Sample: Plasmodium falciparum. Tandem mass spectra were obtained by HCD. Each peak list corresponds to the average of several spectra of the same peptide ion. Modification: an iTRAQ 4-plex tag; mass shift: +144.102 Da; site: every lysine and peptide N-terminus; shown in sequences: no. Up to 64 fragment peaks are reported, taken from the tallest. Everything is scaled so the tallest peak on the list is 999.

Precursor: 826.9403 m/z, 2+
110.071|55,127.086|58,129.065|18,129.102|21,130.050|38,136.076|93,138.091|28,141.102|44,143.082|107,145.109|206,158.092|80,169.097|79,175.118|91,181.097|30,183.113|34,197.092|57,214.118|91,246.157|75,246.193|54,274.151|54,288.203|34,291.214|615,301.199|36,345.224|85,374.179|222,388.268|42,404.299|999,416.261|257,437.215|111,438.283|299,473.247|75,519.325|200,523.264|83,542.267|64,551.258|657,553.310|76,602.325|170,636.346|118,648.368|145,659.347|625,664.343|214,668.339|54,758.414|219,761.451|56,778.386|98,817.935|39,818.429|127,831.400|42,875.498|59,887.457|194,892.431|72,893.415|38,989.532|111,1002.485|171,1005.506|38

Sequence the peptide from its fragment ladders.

The precursor m/z of 826.9403 at charge 2+ translates to a neutral mass of 1651.866 Da.

From a start of water plus a proton (19.018), the y ions read from the C-terminal end:
y1 291.214: +272.196 = K(+144.10)
y2 404.299: +113.085 = L/I
y3 519.325: +115.026 = D
y4 648.368: +129.043 = E
y5 761.451: +113.083 = L/I
y6 875.498: +114.047 = N
y7 989.532: +114.034 = N
Gap from the last y ion to MH+: 663.34 = a gap, not read here

b ions: N-terminus first, starting mass one proton (1.007):
b1 274.151: +273.144 = E with the terminal +144.10
b2 437.215: +163.064 = Y
b3 551.258: +114.043 = N
b4 664.343: +113.085 = L/I
b5 778.386: +114.043 = N
b6 892.431: +114.045 = N
b7 1005.506: +113.075 = L/I

The match is EYNINNLEDLK (calculated mass 1651.866 Da). The masses do not tell L from I, so that choice is not read from the ladders.

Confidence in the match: high
Fragment annotation:
* 291.214 = y1
* 404.299 = y2
* 519.325 = y3
* 648.368 = y4
* 761.451 = y5
* 875.498 = y6
* 989.532 = y7
* 274.151 = b1
* 437.215 = b2
* 551.258 = b3
* 664.343 = b4
* 778.386 = b5
* 892.431 = b6
* 1005.506 = b7
* 246.157 = a1
* 523.264 = a3
* 636.346 = a4
* 817.935 = precursor-H2O^2+
* 818.429 = precursor-NH3^2+
* 136.076 = immonium Y
* 145.109 = intact tag